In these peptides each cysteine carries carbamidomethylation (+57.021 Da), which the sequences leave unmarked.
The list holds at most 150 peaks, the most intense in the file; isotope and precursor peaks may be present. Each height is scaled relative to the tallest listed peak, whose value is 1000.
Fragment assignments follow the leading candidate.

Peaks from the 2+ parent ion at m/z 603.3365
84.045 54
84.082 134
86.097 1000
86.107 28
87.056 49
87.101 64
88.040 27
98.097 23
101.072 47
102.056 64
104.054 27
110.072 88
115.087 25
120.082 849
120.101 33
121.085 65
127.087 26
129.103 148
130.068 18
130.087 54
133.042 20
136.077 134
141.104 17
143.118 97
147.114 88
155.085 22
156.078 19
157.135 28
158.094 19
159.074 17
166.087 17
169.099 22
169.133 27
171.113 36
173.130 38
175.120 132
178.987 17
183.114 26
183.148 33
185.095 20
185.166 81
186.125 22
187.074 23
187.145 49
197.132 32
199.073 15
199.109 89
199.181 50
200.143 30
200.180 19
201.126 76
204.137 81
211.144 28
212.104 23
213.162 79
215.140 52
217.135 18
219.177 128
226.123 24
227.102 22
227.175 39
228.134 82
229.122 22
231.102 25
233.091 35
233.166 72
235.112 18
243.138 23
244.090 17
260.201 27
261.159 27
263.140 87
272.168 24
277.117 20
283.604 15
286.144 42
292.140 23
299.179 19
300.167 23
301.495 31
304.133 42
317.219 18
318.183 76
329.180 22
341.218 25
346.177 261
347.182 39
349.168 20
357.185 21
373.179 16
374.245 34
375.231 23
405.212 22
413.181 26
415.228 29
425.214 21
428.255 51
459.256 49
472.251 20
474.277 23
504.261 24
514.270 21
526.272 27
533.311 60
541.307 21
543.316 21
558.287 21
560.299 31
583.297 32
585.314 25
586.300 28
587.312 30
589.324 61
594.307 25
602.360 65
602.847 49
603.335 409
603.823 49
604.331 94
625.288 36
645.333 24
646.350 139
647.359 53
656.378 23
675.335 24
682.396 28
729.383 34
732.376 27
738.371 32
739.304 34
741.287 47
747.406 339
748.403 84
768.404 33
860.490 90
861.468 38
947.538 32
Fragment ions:
147.114  y1
204.137  y2
317.219  y3
374.245  y4
589.324  y7
646.350  y8
747.406  y9
860.490  y10
199.109  b2
346.177  b3
459.256  b4
560.299  b5
129.103  y1-H2O
130.087  y1-NH3
186.125  y2-H2O
729.383  y9-H2O
171.113  a2
318.183  a3
603.335  prec²⁺
187.145  int(IT-CO)
197.132  int(IT-H2O)
215.140  int(IT)
228.134  int(GLG)
233.166  int(FI-CO)
261.159  int(FI)
84.082  imm. K-NH3
86.097  imm. L/I
120.082  imm. F
87.101  imm. L/I isotope
121.085  imm. F isotope
347.182  b3 isotope
647.359  y8 isotope
748.403  y9 isotope
Ranked matches: {"[+27.9949]-VAFITGGGTGLGK": "fairly confident"}
Modifications: formylation on the N-terminus | Formula: C54H88N14O17 | Mass error: +11.0 ppm | Intensity explained: 56% | Cleavages seen: 9 of 12 | Protein: 2,4-dienoyl-CoA reductase [(3E)-enoyl-CoA-producing], mitochondrial (DECR1, Q16698) | Taxon: Homo sapiens | Measured neutral mass: 1204.658 Da

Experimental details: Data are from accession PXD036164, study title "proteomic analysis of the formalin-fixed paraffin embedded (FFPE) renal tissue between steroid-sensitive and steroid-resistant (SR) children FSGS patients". Species sampled: Homo sapiens. Pediatric focal segmental glomerulosclerosis patients were compared by steroid response to find proteins and pathways linked to steroid resistance. Formalin-fixed paraffin-embedded renal biopsies from steroid-sensitive and steroid-resistant patients were profiled by label-free LC-MS/MS proteomics. Sample details: material: kidney biopsy, formalin-fixed paraffin-embedded; clinical group: focal segmental glomerulosclerosis (children). Protease: trypsin. Setup: Q Exactive HF, HCD.